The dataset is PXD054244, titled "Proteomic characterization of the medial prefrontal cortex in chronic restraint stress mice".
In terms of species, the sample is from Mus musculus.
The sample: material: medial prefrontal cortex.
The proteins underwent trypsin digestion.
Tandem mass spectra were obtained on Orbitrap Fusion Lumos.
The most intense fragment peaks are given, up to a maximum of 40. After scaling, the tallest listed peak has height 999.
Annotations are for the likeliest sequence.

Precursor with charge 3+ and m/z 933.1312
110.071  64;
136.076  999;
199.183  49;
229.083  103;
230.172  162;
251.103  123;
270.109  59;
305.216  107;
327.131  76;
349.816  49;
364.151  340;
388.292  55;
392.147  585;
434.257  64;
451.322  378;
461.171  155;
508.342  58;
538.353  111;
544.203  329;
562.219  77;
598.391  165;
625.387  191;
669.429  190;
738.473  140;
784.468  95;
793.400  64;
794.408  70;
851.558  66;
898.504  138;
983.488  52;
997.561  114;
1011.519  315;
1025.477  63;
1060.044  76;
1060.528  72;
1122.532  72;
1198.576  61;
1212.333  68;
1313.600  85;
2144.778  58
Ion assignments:
| m/z | ion |
|---|---|
| 136.076 | Imm-Y |
| 229.083 | b2 |
| 251.103 | internal YS |
| 305.216 | tag ion |
| 364.151 | a3 |
| 392.147 | b3 |
| 451.322 | y1 |
| 461.171 | b4-H2O |
| 562.219 | b5-H2O |
| 598.391 | y2 |
| 669.429 | y3 |
| 898.504 | y5 |
| 997.561 | y6 |
| 1011.519 | y20 2+ |
| 1060.044 | y21 2+ |
Likeliest peptide: [+42.0106]-ADYSTVPPPSSGSAGGGGGGVVNDAFK[+304.2071] (fairly confident)
Modified residues: acetylation on the N-terminus and a TMTpro tag on K27
Matched intensity: 63%
Bonds covered: 9 of 26
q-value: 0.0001
Stretches of unproven order: A1-D2, S4-V6, P8-V21, N23-D24